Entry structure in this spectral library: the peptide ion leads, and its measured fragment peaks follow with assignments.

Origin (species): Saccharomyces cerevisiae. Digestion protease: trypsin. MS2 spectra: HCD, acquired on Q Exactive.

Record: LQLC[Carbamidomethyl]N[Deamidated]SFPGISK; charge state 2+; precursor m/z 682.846
[1235.589,26] (y11-NH3 iso1), [1234.578,25] (y11-NH3), [1123.545,323] (y10),
[1122.558,68], [1010.459,254] (y9), [1009.461,26],
[1008.443,24], [931.499,24], [850.432,288] (y8),
[849.446,60], [834.411,60], [832.418,25] (y8-H2O),
[818.416,122], [735.401,170] (y7), [721.325,24],
[705.329,77], [648.372,152] (y6), [617.300,91] (y11-H2O^2),
[595.252,28], [569.204,26], [558.262,56],
[519.250,60], [501.302,1000] (y5), [501.246,30],
[483.292,115] (y5-H2O), [404.250,70] (y4), [402.179,28] (QLC[Carbamidomethyl] internal),
[390.208,68], [364.161,68], [361.150,24],
[355.233,136] (b3), [355.197,82] (PGIS internal), [347.228,24] (y3),
[337.187,67], [289.161,28], [274.121,61] (LC[Carbamidomethyl] internal),
[268.165,79] (PGI internal), [261.123,58], [258.144,55] (GIS internal),
[249.123,72], [242.149,978] (b2), [240.170,31],
[235.107,30] (SF internal), [234.144,234] (y2), [233.128,159],
[225.123,315] (b2-NH3), [216.134,59] (y2-H2O), [216.097,32],
[214.155,97] (a2), [208.097,96], [207.112,187] (SF-CO internal),
[201.123,29] (IS internal), [197.128,64], [175.119,87],
[171.113,25] (GI internal), [155.081,59] (PG internal), [147.112,57] (y1),
[143.118,78] (GI-CO internal), [136.076,239], [133.043,56] (imm C(cam)),
[131.118,408], [130.086,35] (y1-NH3), [129.102,131] (y1-H2O),
[120.081,207] (imm F)
How sure: 99%

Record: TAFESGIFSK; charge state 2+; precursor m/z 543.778
[1050.492,20], [985.495,53] (y9), [914.458,619] (y8),
[913.433,65], [912.429,58], [896.446,21] (y8-H2O),
[813.359,119], [767.391,387] (y7), [757.351,15],
[749.380,127] (y7-H2O), [726.327,23], [708.311,17],
[663.311,24], [639.297,38], [638.349,647] (y6),
[603.276,16], [601.279,16], [568.236,14],
[561.915,52], [551.316,154] (y5), [534.255,53],
[525.748,16], [516.243,42], [506.259,80],
[494.296,39] (y4), [489.232,17], [421.169,23] (FESG internal),
[405.212,42] (SGIF internal), [403.159,20], [387.186,52] (ESGI internal),
[381.211,396] (y3), [380.217,45], [369.175,23],
[364.149,46] (FES internal), [363.202,15] (y3-H2O), [359.190,18],
[341.180,55], [320.159,84] (b3), [302.149,17] (b3-H2O),
[283.114,174], [277.117,280] (FE internal), [275.138,55],
[274.102,46] (ESG internal), [258.144,96] (SGI internal), [249.122,299] (FE-CO internal),
[237.134,20], [235.107,44] (FS internal), [234.144,265] (y2),
[219.111,21] (AF internal), [216.133,77] (y2-H2O), [209.138,20],
[209.077,16], [201.122,16], [191.117,98] (AF-CO internal),
[186.090,17], [173.128,52], [173.091,532] (b2),
[147.112,98] (y1), [145.097,1000] (a2), [143.117,14],
[136.075,21], [130.086,39] (y1-NH3), [129.102,99] (y1-H2O),
[120.081,900] (imm F)
How sure: 99%

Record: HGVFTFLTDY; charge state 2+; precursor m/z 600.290
[1018.494,77] (b9), [885.461,45] (b8-H2O), [875.470,27],
[802.417,90] (b7), [774.426,39] (a7), [746.404,27],
[689.337,312] (b6), [671.327,200] (b6-H2O), [661.340,101] (a6),
[561.208,27], [542.266,146] (b5), [524.259,133] (b5-H2O),
[514.367,24], [500.744,24] (b9-H2O^2), [493.227,29] (y4-H2O),
[452.236,34] (b8^2), [441.221,88] (b4), [431.229,23],
[428.305,22], [387.201,33], [372.958,22],
[339.287,1000], [326.169,25], [312.154,44],
[297.106,258] (y2), [294.154,81] (b3), [279.096,44] (y2-H2O),
[276.144,39] (b3-H2O), [265.251,99], [262.070,83],
[258.143,24], [251.101,85], [247.240,27],
[244.164,49], [237.086,23], [233.091,29],
[229.117,24], [217.080,201] (TD internal), [217.072,22],
[217.016,25], [215.138,36] (LT internal), [215.020,37],
[213.041,24], [201.122,27], [197.127,32] (LT-H2O internal),
[195.087,122] (b2), [192.999,22], [189.976,33],
[189.086,86] (TD-CO internal), [187.070,25], [183.148,24],
[182.080,278] (y1), [175.117,25], [171.075,48],
[165.054,173], [159.076,34], [155.009,199],
[147.112,29], [136.075,295] (imm Y), [130.085,29],
[129.101,82], [129.065,26], [123.080,36],
[120.080,279] (imm F)
How sure: 99%

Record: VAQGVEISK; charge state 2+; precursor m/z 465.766
[831.456,283] (y8), [800.973,87], [799.664,80],
[760.421,100] (y7), [743.392,270] (y7-NH3), [742.413,88] (y7-H2O),
[705.313,83], [688.382,216], [657.353,106],
[656.315,138], [655.313,83], [632.358,415] (y6),
[558.332,94], [556.324,64], [556.162,107],
[542.329,423], [541.269,84], [476.269,139] (y4),
[456.248,93], [455.745,75], [446.265,72],
[445.274,89], [420.246,65], [397.169,85],
[392.532,75], [385.100,474], [380.710,76] (y7^2),
[371.707,349] (y7-H2O^2), [362.025,303], [361.026,267],
[357.105,327], [347.228,252] (y3), [341.075,84],
[327.129,69], [310.174,82], [300.597,68],
[268.128,81], [246.107,91], [240.133,109],
[234.144,396] (y2), [229.117,135], [229.081,71],
[228.097,97], [226.118,67], [215.138,91],
[204.133,118], [201.086,118], [200.103,81],
[187.144,95], [186.123,89], [175.118,286],
[173.128,85], [171.112,341] (b2), [167.055,74],
[159.112,89], [158.092,91], [147.112,457] (y1),
[143.117,488] (a2), [136.075,835], [133.060,89],
[131.081,98], [130.086,365] (y1-NH3), [129.102,1000] (y1-H2O),
[120.080,95]
How sure: 99%

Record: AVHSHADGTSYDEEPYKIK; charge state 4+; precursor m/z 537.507
[1241.516,88] (b12), [1071.414,78], [1021.514,126] (y8),
[963.418,73] (b10), [945.414,204] (b10-H2O), [927.405,66],
[906.492,73] (y7), [858.387,91] (b9-H2O), [777.449,86] (y6),
[759.439,78] (y6-H2O), [718.325,87] (b7), [688.277,101],
[686.283,69], [648.406,1000] (y5), [621.261,256] (b12^2),
[551.353,282] (y4), [548.220,104], [532.261,113] (b5),
[504.269,59] (a5), [502.301,357] (PYKI internal), [484.290,72],
[482.216,150] (b10^2), [473.210,326] (b10-H2O^2), [464.207,184],
[451.199,79], [438.700,149] (b9^2), [433.244,92],
[429.695,124] (b9-H2O^2), [389.217,352] (PYK internal), [388.290,198] (y3),
[388.158,66], [380.222,170] (y6-H2O^2), [379.154,91],
[366.128,115] (SYD internal), [359.666,72] (b7^2), [344.642,70],
[324.706,299] (y5^2), [324.129,69] (HAD internal), [315.702,127],
[308.171,99] (b3), [292.165,283] (YK internal), [290.160,103] (b3-H2O),
[279.097,134] (YD internal), [274.614,70], [261.122,206] (PY internal),
[260.196,163] (y2), [259.092,82] (EE internal), [252.636,71],
[251.102,89] (SY internal), [248.159,73], [245.076,211] (DE internal),
[242.186,91] (y2-H2O), [241.081,91] (EE-H2O internal), [233.128,291] (PY-CO internal),
[225.097,131] (HS internal), [223.107,276] (SY-CO internal), [217.081,71] (DE-CO internal),
[185.055,76], [171.112,107] (b2), [147.112,217] (y1),
[143.118,461] (a2), [136.075,919] (imm Y), [130.086,165] (y1-NH3),
[129.102,646] (y1-H2O)
How sure: 99%